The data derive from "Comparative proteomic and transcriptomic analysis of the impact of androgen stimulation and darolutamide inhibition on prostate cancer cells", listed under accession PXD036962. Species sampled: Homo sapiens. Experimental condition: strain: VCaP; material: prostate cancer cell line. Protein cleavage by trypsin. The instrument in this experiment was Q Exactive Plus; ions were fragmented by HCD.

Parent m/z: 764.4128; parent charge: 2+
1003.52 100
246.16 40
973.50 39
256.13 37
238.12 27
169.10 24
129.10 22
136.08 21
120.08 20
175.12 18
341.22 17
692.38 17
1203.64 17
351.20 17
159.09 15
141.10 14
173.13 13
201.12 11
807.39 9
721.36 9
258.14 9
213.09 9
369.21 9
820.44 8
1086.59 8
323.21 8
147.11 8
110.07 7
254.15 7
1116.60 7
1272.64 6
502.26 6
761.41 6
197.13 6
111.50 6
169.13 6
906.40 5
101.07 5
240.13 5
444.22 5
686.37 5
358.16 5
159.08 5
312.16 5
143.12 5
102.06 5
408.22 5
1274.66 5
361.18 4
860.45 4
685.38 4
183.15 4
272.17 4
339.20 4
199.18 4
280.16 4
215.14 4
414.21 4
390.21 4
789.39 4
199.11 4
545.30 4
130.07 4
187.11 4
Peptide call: GVPASLPVDFAIDAR
Posterior probability: 0.99
Formula: C69H110N18O21
Precursor mass error: +1.1 ppm
Cleavages seen: 11 of 14
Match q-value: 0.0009
Protein: Filamin-B (FLNB, O75369)
Position in protein: 1531-1545
Observed mass: 1526.811 Da
Peak identities: 175.12 is y_1 +R | 246.16 is y_2 +A | 361.18 is y_3 +D | 545.30 is y_5 +AI | 692.38 is y_6 +F | 807.39 is y_7 +D | 1003.52 is y_9 +PV | 502.26 is y_9^2+ | 1116.60 is y_10 +L | 1203.64 is y_11 +S | 686.37 is y_13^2+ +PA | 254.15 is b_3 +GVP | 789.39 is y_7-H2O | 129.10 is a_2 | 238.12 is internal PAS-H2O | 256.13 is internal PAS | 312.16 is internal PVD | 369.21 is internal PASL | 120.08 is immonium F